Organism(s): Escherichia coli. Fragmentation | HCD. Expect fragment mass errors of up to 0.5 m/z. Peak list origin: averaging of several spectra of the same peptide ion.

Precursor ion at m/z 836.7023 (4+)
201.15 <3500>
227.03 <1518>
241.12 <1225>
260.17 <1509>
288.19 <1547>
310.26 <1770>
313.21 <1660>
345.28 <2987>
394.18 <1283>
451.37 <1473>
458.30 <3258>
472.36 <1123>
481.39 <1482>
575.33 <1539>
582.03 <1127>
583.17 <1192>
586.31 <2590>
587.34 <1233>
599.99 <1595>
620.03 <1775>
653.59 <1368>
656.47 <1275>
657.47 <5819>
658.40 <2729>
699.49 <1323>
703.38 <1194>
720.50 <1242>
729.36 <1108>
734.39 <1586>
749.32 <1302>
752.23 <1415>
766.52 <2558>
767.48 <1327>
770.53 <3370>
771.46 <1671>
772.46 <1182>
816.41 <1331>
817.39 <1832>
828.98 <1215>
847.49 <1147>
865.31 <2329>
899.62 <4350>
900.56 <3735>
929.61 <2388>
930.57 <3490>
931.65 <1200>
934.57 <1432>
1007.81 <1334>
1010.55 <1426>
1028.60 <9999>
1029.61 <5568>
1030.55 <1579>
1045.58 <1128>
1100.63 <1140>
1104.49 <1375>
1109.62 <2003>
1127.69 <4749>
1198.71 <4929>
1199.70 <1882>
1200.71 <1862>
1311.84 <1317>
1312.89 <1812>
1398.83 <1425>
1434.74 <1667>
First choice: AEL[+6.0201]DGKPVIVC[+57.0215]STGIGGPSTSIAVEELAQLGIR (confidence 0.99)
Mods: a heavy SILAC label on L3 and carbamidomethylation on C11
Share of listed intensity explained: 50%
Protein: Uridine phosphorylase (udp, P12758)
Ions assigned: y_2 288.19, y_3 345.28, y_4 458.30, y_5 586.31, y_6 657.47, y_7 770.53, y_10 1127.69, y_11 1198.71, y_11++ 599.99, y_12 1311.84, y_12++ 656.47, y_13 1398.83, b_2 201.15, b_8 816.41, b_9 929.61, b_7-H2O 699.49, b_29-H2O++ 1434.74, y_8 or y_18++ 899.62, y_9-H2O or b_10-H2O 1010.55, y_9 or b_10 1028.60, y_5 13C 587.34, y_6 13C 658.40, y_7 13C 771.46, y_11 13C 1199.70